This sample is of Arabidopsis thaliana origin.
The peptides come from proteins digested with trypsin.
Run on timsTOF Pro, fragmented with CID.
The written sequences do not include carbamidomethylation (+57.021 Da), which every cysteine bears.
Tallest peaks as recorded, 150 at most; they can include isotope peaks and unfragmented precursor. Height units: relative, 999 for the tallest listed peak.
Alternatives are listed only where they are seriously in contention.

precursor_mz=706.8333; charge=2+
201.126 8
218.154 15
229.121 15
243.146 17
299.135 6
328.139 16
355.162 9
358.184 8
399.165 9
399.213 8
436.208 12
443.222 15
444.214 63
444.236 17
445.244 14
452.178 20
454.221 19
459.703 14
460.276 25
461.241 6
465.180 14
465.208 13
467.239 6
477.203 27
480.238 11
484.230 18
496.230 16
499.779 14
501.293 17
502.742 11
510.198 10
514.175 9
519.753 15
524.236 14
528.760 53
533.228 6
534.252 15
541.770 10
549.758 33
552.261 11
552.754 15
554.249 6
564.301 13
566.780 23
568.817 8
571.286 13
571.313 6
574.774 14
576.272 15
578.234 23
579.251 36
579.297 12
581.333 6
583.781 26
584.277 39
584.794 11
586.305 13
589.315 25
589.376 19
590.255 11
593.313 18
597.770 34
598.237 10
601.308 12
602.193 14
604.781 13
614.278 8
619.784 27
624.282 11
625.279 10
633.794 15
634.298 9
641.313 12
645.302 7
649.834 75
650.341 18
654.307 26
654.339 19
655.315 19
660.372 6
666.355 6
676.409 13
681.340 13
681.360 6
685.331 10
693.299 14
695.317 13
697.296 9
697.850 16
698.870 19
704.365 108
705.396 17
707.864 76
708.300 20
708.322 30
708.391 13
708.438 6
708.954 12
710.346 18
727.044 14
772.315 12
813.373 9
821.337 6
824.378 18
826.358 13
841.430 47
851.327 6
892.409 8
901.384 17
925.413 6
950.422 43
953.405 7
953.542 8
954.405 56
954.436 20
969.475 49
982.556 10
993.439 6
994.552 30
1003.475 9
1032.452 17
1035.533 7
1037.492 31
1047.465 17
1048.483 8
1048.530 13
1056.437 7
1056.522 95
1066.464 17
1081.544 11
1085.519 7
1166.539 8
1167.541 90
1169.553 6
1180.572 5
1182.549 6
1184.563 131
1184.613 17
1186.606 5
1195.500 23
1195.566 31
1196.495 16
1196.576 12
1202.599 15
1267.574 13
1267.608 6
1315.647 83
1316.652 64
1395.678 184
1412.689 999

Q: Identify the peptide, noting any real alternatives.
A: DIQSQHDELEAK
Certainty: 99%

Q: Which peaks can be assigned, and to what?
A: [(201.126, "a2"), (218.154, "y2"), (229.121, "b2"), (444.214, "b4"), (460.276, "y4"), (477.203, "b8 2+"), (519.753, "y9-H2O 2+"), (528.760, "y9 2+"), (571.313, "y5-H2O"), (583.781, "y10-H2O 2+"), (584.277, "y10-NH3 2+"), (589.315, "y5"), (633.794, "b11 2+"), (634.298, "b11 2+ 13C"), (697.850, "parent-H2O 2+"), (704.365, "y6"), (824.378, "y7-NH3"), (925.413, "a8"), (953.405, "b8"), (969.475, "y8"), (1048.483, "b9-H2O"), (1056.522, "y9"), (1066.464, "b9"), (1166.539, "y10-H2O"), (1167.541, "y10-NH3"), (1184.563, "y10"), (1195.500, "b10"), (1196.495, "b10 13C")]